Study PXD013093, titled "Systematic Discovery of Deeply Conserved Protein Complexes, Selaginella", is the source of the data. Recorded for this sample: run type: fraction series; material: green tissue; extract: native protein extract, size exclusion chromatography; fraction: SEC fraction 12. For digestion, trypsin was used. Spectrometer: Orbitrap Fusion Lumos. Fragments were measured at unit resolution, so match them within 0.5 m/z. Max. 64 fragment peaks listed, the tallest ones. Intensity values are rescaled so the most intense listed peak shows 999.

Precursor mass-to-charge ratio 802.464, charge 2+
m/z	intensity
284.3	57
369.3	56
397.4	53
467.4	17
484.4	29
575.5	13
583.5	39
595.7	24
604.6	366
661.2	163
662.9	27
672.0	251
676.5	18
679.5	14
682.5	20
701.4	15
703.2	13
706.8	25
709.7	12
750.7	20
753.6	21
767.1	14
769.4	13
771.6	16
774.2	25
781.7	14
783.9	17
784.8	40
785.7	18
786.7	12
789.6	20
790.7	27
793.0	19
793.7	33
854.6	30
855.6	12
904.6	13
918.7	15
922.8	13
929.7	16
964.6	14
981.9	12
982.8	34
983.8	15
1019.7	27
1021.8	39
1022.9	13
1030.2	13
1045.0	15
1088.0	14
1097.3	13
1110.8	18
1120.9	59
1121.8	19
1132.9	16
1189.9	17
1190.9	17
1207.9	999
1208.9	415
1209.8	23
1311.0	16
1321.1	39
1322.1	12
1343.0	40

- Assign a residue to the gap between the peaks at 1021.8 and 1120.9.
  The gap equals 99.1 and corresponds to valine (V), which has a residue mass of 99.1.

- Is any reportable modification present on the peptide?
  Yes. Modification list: oxidation to kynurenine on W12.

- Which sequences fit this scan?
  {"IGIIPQQTAVVW(kyn)FK": "highly likely, 90%"}

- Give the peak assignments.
  y(10): 1207.9
y(10) 13C: 1208.9
y(10)(2+) or b(6)-H2O: 604.6
y(11)(2+): 661.2
b(11): 1120.9
b(3): 284.3
a(4): 369.3
b(4): 397.4
y(4): 583.5
b(10): 1021.8
y(11): 1321.1
y(8): 982.8
prec-H2O(2+): 793.7
y(7): 854.6
y(3): 484.4
y(10)-H2O(2+): 595.7
y(6): 753.6
b(7): 750.7
b(11) 13C: 1121.8
y(8) 13C: 983.8
b(10) 13C: 1022.9
y(7) 13C: 855.6
y(11) 13C: 1322.1

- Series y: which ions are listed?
  y3, y4, y6, y7, y8, y10 and y11.

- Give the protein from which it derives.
  Chlorophyll a-b binding protein, chloroplastic (Lhca3-1, D8T2F6), residues 129 to 142.

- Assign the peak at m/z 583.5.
  The peak at m/z 583.5 is y(4): the last 4 residues (VWFK), charge 1+.

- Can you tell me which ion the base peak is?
  m/z: 1207.9 | Ion: y(10) | Description: the last 10 residues (PQQTAVVWFK), charge 1+